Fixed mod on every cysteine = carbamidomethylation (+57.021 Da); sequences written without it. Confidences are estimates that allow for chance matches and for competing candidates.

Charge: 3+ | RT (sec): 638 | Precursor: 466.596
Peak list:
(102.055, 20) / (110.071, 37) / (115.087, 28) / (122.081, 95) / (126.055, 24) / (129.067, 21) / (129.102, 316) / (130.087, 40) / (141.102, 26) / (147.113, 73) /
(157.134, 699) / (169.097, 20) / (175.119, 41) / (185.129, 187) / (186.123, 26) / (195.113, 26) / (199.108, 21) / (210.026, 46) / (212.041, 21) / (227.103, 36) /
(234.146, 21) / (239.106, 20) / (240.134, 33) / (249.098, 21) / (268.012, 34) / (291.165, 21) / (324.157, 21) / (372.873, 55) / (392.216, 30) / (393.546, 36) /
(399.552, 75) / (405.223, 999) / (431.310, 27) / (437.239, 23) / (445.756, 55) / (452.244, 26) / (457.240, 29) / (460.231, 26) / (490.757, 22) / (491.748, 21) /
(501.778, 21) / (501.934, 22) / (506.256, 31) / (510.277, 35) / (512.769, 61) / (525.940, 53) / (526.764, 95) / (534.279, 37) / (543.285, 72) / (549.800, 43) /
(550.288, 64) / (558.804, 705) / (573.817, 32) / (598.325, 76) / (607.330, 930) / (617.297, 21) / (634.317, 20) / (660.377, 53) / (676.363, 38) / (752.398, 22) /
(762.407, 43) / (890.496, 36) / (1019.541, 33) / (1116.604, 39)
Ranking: {"ALPPEKKQNTGSK": 0.99}
Modifications: none
Elemental formula: C60H104N18O20
Monoisotopic mass: 1396.7674 Da
Share of listed intensity explained: 79%
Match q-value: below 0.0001
Protein: Heterogeneous nuclear ribonucleoprotein U (HNRNPU, Q00839)
Taxon: Homo sapiens
Order not shown by the fragments: A1-L2
Annotated peaks: 102.06 [Imm-E]; 129.10 [y1-H2O]; 130.09 [y1-NH3]; 147.11 [y1]; 157.13 [a2]; 185.13 [b2]; 195.11 [PP internal]; 199.11 [PE-CO internal]; 227.10 [PE internal]; 234.15 [y2]; 291.17 [y3]; 324.16 [PPE internal]; 372.87 [y10+++]; 392.22 [y4]; 405.22 [y11+++]; 437.24 [y8-NH3++]; 445.76 [y8++]; 506.26 [y5]; 510.28 [y9++]; 549.80 [y10-H2O++]; 550.29 [y10-NH3++]; 558.80 [y10++]; 573.82 [b11-H2O++]; 598.33 [y11-H2O++]; 607.33 [y11++]; 617.30 [y6-NH3]; 634.32 [y6]; 762.41 [y7]; 890.50 [y8]; 1019.54 [y9]; 1116.60 [y10]

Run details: Organism of origin: Homo sapiens. Protease used: trypsin.